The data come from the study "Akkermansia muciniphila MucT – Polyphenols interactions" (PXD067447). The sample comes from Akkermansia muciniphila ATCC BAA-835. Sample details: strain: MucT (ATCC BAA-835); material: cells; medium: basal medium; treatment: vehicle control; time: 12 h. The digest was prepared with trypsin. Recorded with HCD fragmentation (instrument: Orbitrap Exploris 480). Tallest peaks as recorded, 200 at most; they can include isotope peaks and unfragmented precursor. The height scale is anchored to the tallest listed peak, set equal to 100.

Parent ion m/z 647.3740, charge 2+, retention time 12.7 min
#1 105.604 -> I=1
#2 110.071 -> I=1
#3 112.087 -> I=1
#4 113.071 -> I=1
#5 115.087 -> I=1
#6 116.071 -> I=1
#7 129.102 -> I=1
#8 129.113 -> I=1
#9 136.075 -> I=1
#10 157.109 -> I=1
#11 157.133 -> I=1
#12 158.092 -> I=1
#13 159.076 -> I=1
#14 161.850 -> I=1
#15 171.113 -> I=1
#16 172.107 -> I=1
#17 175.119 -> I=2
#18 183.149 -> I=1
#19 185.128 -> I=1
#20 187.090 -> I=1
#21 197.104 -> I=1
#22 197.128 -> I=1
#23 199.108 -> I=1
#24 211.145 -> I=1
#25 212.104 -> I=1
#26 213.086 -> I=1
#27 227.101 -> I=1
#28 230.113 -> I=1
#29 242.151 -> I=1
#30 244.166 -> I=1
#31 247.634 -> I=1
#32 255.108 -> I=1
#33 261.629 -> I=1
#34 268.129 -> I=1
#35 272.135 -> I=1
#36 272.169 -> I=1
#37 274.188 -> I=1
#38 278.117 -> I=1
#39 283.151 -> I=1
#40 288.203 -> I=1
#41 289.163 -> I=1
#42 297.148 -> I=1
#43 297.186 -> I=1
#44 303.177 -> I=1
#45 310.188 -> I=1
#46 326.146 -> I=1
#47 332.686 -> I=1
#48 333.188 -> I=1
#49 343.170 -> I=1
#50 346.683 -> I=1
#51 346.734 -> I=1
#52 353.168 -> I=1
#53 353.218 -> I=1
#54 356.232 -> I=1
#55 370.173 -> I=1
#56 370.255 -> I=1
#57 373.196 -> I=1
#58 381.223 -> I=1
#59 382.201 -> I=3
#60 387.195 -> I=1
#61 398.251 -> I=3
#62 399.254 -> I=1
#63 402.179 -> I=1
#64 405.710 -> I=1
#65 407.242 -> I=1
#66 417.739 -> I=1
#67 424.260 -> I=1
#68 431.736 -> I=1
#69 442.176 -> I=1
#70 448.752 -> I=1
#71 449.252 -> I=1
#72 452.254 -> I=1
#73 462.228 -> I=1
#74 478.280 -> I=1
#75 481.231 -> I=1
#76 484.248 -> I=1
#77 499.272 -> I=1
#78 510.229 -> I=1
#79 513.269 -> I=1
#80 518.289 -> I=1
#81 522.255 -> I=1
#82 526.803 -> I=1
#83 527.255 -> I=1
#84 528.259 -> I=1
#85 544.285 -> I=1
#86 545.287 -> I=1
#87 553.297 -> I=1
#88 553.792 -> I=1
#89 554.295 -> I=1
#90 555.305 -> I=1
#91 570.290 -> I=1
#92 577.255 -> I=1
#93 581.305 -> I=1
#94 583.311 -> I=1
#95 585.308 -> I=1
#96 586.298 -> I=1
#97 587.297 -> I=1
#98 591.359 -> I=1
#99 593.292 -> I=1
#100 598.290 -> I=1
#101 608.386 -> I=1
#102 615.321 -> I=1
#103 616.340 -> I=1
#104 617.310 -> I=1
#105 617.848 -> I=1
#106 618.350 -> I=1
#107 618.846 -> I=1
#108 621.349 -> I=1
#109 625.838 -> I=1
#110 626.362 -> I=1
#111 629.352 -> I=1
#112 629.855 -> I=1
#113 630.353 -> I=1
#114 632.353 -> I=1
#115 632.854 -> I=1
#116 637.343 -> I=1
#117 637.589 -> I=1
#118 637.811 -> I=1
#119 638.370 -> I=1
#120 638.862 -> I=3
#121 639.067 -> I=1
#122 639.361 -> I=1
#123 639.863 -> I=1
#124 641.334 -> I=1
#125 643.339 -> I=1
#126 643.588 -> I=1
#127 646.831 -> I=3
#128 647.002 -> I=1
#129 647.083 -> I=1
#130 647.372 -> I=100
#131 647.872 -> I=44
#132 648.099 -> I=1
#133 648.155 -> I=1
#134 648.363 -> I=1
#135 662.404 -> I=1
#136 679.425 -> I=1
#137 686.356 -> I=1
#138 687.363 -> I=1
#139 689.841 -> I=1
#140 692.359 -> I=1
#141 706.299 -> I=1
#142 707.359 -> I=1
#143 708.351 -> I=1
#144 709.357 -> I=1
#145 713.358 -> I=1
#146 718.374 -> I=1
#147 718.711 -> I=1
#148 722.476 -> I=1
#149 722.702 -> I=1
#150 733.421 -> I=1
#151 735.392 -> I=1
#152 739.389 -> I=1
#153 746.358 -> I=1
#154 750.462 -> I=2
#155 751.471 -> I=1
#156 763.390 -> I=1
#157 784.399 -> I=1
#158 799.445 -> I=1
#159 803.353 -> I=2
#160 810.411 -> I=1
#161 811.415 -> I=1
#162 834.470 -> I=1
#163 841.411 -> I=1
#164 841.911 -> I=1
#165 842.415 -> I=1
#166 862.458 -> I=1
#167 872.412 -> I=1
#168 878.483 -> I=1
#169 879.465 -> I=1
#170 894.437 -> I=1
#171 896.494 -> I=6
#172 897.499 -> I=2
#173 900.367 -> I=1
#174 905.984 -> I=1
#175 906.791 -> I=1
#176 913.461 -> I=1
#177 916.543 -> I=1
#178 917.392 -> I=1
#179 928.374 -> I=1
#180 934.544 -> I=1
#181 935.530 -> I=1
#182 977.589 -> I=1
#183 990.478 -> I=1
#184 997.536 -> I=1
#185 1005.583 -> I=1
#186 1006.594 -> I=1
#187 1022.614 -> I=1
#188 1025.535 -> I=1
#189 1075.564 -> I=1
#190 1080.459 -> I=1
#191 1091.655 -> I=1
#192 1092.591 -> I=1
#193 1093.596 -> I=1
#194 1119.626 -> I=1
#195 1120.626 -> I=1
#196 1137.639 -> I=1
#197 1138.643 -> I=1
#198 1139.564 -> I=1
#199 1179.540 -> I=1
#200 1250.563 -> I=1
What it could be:
- ALGRPIAAPSANR: 99%
Calculated monoisotopic mass: 1292.7313 Da; Intensity explained: 82%; Bond coverage: 11 of 12; Protein: Threonylcarbamoyl-AMP synthase (Amuc_0269, B2UMG3); Location: 139-151; Organism: Akkermansia muciniphila; Residues the ladder does not order: A1-L2
Peak identities: y1 at 175.12 | y2 at 289.16 | y5 at 544.29 | y6 at 615.32 | y7 at 686.36 | y8 at 799.45 | y9 at 896.49 | y9(2+) at 448.75 | y10(2+) at 526.80 | b2 at 185.13 | b3 at 242.15 | b4 at 398.25 | b6 at 608.39 | b7 at 679.43 | b8 at 750.46 | b9(2+) at 424.26 | b10 at 934.54 | b11 at 1005.58 | b12 at 1119.63 | y1-H2O at 157.11 | y1-NH3 at 158.09 | y2-NH3 at 272.14 | y3-NH3 at 343.17 | y5-NH3 at 527.26 | y6-NH3 at 598.29 | y9-H2O at 878.48 | y9-NH3 at 879.47 | y10-NH3(2+) at 518.29 | y11-NH3 at 1092.59 | b4-NH3 at 381.22 | b5-NH3 at 478.28 | b6-NH3 at 591.36 | b7-NH3 at 662.40 | b10-H2O at 916.54 | a2 at 157.13 | a4 at 370.26 | a11 at 977.59 | p-H2O(2+) at 638.37 | p-NH3(2+) at 638.86 | p(2+) at 647.37 | int. SA at 159.08 | int. LG at 171.11 | int. PI-CO at 183.15 | int. PI at 211.15 | int. PIAA at 353.22 | int. PSAN at 370.17 | immonium R-NH3 at 112.09 | immonium R at 129.11 | b4 13C at 399.25 | y9(2+) 13C at 449.25 | y5-NH3 13C at 528.26 | y5 13C at 545.29 | p-NH3(2+) 13C at 639.36 | p-NH3(2+) 13C2 at 639.86 | p(2+) 13C at 647.87 | y7 13C at 687.36 | b8 13C at 751.47 | y9 13C at 897.50 | b11 13C at 1006.59 | y11-NH3 13C at 1093.60 | b12 13C at 1120.63
Likely interfering peptide: RNGGHAVAVYNPEDETGR/3 at m/z 647.98, with y3 at 333.19 | y4 at 462.23 | b5 at 522.26 | y5 at 577.26 | b6 at 593.29 | b7 at 692.36 | y6 at 706.30 | b8 at 763.39 | y7 at 803.35 | b9 at 862.46 | y8 at 917.39 | y9 at 1080.46 | b11 at 1139.56 | y11 at 1250.56